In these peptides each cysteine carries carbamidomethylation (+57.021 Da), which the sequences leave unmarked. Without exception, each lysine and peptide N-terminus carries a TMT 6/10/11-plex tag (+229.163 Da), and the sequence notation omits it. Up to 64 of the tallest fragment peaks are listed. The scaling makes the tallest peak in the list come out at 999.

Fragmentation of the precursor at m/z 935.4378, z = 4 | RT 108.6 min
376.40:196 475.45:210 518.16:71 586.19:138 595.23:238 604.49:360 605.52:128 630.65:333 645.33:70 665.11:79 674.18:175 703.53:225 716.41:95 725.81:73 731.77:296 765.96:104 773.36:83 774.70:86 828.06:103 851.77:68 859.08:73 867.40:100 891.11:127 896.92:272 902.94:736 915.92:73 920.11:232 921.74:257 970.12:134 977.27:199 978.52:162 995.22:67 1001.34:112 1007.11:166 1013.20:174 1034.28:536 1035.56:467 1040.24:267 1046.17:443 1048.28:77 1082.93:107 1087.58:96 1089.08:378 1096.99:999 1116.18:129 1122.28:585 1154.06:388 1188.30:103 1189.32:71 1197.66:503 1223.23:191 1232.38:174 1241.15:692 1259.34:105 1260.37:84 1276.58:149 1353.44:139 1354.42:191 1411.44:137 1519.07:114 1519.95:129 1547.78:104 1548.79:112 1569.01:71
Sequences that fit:
#1 NWDAGFGGPGASSNPCSDSYHGPSANSEVEVK | 99%
Elemental formula: C154[13C]8H238N42[15N]2O56S
Mass error: +4.4 ppm
Intensity explained: 35%
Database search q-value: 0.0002
Protein match: Carboxypeptidase A2 (CPA2, P48052)
Residues: 256-287
Precursor neutral mass: 3737.722 Da
Order taken from the database: N1-D3, F6-G7, P9-G10, S12-N14, S17-E28
Annotation: {"1096.99": "y18++", "902.94": "b16++", "604.49": "y3", "630.65": "b11++", "731.77": "y18+++", "921.74": "y25+++", "703.53": "y4", "475.45": "y2", "376.40": "y1", "1276.58": "y22++", "1353.44": "y24++ or b25++", "605.52": "y3 M+1", "1519.07": "b28++", "1547.78": "b14 or y29++", "1087.58": "y8-NH3 or y18-H2O++", "716.41": "b4", "773.36": "b5", "1048.28": "y17++", "518.16": "b8++", "645.33": "b3", "995.22": "b18-H2O++"}

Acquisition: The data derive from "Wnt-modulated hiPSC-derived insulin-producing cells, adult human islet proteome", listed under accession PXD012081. Sample from Homo sapiens. Peptides were generated by digestion with trypsin. Instrument: Orbitrap Fusion; fragmentation: CID. Fragment m/z values are accurate only to about 0.5.